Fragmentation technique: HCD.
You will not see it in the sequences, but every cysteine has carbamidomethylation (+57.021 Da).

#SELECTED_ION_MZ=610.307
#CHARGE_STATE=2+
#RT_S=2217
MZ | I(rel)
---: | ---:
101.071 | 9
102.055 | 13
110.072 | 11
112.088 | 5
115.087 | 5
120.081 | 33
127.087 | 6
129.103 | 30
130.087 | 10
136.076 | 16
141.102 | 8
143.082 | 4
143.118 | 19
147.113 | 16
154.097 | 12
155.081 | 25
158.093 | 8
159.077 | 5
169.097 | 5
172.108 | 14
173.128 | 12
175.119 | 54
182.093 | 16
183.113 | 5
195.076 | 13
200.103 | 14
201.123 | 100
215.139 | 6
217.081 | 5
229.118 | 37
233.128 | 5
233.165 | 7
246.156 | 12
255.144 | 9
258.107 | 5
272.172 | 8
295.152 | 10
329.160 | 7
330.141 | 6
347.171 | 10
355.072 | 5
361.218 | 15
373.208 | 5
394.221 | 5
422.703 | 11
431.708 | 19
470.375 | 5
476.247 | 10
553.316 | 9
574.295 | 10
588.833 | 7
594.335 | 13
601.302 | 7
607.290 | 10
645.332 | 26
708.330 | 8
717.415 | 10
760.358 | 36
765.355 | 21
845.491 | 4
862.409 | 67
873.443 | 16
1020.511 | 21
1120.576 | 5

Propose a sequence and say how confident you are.
QAFIDAAQEAR, 0.99

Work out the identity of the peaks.
175.12 = y1 | 760.36 = y7 | 120.08 = immonium F | 645.33 = y6 | 1020.51 = y9 | 182.09 = b2-H2O | 873.44 = y8 | 172.11 = a2 | 200.10 = b2 | 102.06 = immonium E | 246.16 = y2 | 347.17 = b3 | 574.30 = y5 | 101.07 = a1 | 158.09 = y1-NH3 | 329.16 = b3-H2O | 601.30 = p-H2O^2+ | 258.11 = internal-DAA | 112.09 = immonium R-NH3

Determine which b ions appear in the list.
b2 and b3.

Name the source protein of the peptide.
Glucosidase 2 subunit beta (PRKCSH, P14314), residues 364 to 374.

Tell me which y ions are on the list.
y1, y2, y5, y6, y7, y8 and y9.

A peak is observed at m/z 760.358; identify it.
The ion y7 gives the peak at m/z 760.358; it corresponds to the last 7 residues (DAAQEAR), charge 1+.